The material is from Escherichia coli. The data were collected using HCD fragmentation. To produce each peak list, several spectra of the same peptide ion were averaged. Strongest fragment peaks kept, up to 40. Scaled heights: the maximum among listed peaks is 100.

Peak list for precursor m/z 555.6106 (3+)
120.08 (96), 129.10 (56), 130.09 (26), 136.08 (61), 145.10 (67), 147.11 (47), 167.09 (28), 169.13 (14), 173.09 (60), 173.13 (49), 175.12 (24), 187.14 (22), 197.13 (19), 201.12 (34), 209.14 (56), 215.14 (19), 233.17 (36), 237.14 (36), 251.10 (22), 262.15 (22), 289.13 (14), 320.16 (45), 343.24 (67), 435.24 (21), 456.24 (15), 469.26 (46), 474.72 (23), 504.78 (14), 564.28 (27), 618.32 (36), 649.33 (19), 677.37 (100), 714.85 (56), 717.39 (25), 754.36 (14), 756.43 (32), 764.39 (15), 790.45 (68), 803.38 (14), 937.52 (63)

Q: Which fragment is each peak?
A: y1 +R 175.12, y2 +S 262.15, y5 +VQE 618.32, y6 +V 717.39, y7++ +H(+57.02) 456.24, y11++ 649.33, y12++ +M 714.85, y13++ +V 764.39, b2 +HV 237.14, b7 754.36, b8++ +H(+57.02) 474.72, a2 209.14

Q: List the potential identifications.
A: HVMSIADH(+57.02)VVQESR (prob. 0.99)

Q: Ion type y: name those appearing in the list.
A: y1, y2, y5, y6, y7, y11, y12 and y13.

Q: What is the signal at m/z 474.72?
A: m/z 474.72 is assigned as b8++, that is, the first 8 residues (HVMSIADH), charge 2+.

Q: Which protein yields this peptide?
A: Ribosomal silencing factor RsfS (rsfS, P0AAT6), residues 47 to 60.